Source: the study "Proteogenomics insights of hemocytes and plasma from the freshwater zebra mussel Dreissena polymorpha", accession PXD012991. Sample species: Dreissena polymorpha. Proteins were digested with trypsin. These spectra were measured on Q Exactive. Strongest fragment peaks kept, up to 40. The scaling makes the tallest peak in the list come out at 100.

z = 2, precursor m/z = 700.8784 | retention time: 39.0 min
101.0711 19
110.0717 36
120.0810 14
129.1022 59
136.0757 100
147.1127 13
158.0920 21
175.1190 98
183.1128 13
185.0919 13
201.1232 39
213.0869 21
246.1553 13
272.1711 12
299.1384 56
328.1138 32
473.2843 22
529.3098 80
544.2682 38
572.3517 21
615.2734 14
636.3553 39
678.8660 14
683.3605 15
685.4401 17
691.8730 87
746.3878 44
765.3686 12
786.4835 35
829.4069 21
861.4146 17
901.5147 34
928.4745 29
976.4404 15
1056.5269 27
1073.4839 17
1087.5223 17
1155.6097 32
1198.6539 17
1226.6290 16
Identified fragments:
175.1190: y(1)
246.1553: y(2)
473.2843: y(4)
572.3517: y(5)
685.4401: y(6)
786.4835: y(7)
901.5147: y(8)
529.3098: y(9)^2+
636.3553: y(11)^2+
615.2734: b(5)
829.4069: b(7)
928.4745: b(8)
1056.5269: b(9)
1155.6097: b(10)
1226.6290: b(11)
158.0920: y(1)-17
201.1232: a(2)
691.8730: prec-18^2+
101.0711: immonium Q
Match: EVDRDTLVQVAR
How sure: high
Lower-ranked matches: none
Modified residues: none
Precursor mass error: +0.2 ppm
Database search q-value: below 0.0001
Protein match: T-complex protein 1 subunit zeta (DPMN_011215, A0A9D4N4L4)
Location: 142-153
Protein's organism: Dreissena polymorpha
Measured neutral mass: 1399.742 Da
Order not shown by the fragments: V2-D3